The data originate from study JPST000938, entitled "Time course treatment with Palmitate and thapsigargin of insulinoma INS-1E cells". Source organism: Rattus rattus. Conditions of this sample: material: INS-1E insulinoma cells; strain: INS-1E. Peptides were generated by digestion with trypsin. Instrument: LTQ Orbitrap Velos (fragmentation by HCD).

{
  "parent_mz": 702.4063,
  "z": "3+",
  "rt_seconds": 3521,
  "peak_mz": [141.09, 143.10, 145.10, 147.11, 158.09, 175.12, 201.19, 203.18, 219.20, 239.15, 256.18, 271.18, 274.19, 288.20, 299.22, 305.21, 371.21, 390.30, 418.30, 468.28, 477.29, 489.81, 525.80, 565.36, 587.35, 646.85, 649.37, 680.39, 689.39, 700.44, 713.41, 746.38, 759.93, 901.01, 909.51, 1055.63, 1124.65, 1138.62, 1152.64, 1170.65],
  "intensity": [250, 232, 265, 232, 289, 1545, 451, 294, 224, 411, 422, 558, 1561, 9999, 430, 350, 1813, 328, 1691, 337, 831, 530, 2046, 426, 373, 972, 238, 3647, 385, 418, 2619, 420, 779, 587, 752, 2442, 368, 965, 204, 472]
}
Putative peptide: [iTRAQ8plex]-IFDVRN[Deamidated]GGQILIADLR - 99%
Molecular formula: C87[13C]7H157N26[15N]O27
Precursor neutral mass: 2104.197 Da
Order not fixed by the main ion series: V4-R5, G7-Q9, I12-D14
Matched peaks: 288.20 -> y2, 680.39 -> b3, 713.41 -> y13++, 1055.63 -> y10, 525.80 -> b6++, 371.21 -> DVR internal, 418.30 -> b1, 175.12 -> y1, 646.85 -> b9++, 759.93 -> b11++, 909.51 -> b14++, 271.18 -> y2-NH3, 1170.65 -> y11, 565.36 -> b2, 256.18 -> VR internal, 700.44 -> y6, 587.35 -> y5, 305.21 -> cleaved tag, 468.28 -> b5++, 390.30 -> a1, 158.09 -> y1-NH3, 1152.64 -> y11-H2O